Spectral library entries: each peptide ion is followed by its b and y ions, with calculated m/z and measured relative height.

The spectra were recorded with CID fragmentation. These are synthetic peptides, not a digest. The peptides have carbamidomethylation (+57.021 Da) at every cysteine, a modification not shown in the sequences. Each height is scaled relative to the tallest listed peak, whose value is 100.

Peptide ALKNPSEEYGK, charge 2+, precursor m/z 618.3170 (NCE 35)
185.128,1[b2] 204.134,3[y2] 313.223,6[b3] 356.661,1[y6 2+] 367.198,11[y3]
370.701,1[b7 2+] 405.187,1[y7 2+] 427.266,45[b4] 435.222,2[b8 2+] 462.209,1[y8 2+]
496.240,7[y4] 516.753,16[b9 2+] 524.319,4[b5] 526.256,74[y9 2+] 545.264,2[b10 2+]
582.798,7[y10 2+] 611.351,2[b6] 625.283,1[y5] 712.315,5[y6] 740.394,5[b7]
809.368,100[y7] 869.436,7[b8] 923.411,73[y8] 1032.500,5[b9] 1051.505,11[y9]
1089.521,3[b10]

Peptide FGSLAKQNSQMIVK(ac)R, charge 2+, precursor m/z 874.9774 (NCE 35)
292.129,5[b3] 345.224,16[y2] 405.213,2[b4] 423.727,1[b8 2+] 444.293,30[y3]
476.250,11[b5] 557.377,16[y4] 573.308,4[y9 2+] 604.345,9[b6] 637.356,34[y10 2+]
653.335,1[b12 2+] 672.874,27[y11 2+] 688.417,21[y5] 729.417,14[y12 2+] 732.404,20[b7]
772.932,11[y13 2+] 787.922,2[b14 2+] 801.443,12[y14 2+] 816.476,16[y6] 846.447,14[b8]
903.508,28[y7] 933.479,4[b9] 1017.551,66[y8] 1061.537,7[b10] 1145.609,100[y9]
1192.578,7[b11] 1273.704,33[y10] 1305.662,14[b12] 1344.742,14[y11] 1404.730,12[b13]
1574.836,11[b14]

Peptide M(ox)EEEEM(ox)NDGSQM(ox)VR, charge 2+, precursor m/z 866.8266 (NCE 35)
274.187,12[y2] 277.085,14[b2] 406.128,23[b3] 421.223,29[y3] 535.170,23[b4]
549.281,41[y4] 636.313,27[y5] 664.213,29[b5] 693.335,100[y6] 728.788,18[y12 2+]
793.309,11[y13 2+] 808.362,62[y7] 811.248,18[b6] 922.405,59[y8] 925.291,21[b7]
1040.318,46[b8] 1069.440,57[y9] 1097.340,11[b9] 1184.372,14[b10] 1198.483,52[y10]
1312.430,14[b11] 1327.525,41[y11] 1456.568,21[y12] 1459.466,11[b12] 1558.534,27[b13]